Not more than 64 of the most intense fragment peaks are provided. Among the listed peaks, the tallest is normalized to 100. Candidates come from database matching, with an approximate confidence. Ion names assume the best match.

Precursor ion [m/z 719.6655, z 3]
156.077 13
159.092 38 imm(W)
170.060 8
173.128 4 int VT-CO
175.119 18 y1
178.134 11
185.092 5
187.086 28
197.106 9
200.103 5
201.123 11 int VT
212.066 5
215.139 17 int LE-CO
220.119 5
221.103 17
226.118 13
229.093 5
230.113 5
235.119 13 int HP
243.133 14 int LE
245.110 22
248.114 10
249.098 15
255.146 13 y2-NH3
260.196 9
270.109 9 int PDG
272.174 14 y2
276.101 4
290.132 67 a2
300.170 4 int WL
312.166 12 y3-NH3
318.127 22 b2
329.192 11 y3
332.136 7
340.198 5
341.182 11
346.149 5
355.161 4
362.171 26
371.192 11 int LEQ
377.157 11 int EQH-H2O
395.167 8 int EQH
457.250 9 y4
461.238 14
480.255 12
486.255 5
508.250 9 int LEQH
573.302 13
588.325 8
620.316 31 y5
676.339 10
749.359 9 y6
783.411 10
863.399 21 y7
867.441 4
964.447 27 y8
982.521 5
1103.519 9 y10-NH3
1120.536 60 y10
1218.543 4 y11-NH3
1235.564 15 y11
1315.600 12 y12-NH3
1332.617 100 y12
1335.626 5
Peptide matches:
#1 MWLEQHPDGVTNEYQGPR (0.98)
Molecular formula: C94H137N27O30S
Monoisotopic mass: 2155.9745 Da
Cleavages seen: 12 of 17
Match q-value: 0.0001
Taxon: Saccharomyces cerevisiae

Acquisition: Taxonomy: Saccharomyces cerevisiae. Cells lysed by sonication in ProteaseMAX, reduced, alkylated, trypsin digested, desalted on Oasis HLB. Nano LC C18 (120 min gradient) on Q Exactive HF, DDA top 15. Sample details: medium: YPD. Protein digestion was performed with trypsin. The data come from Q Exactive HF.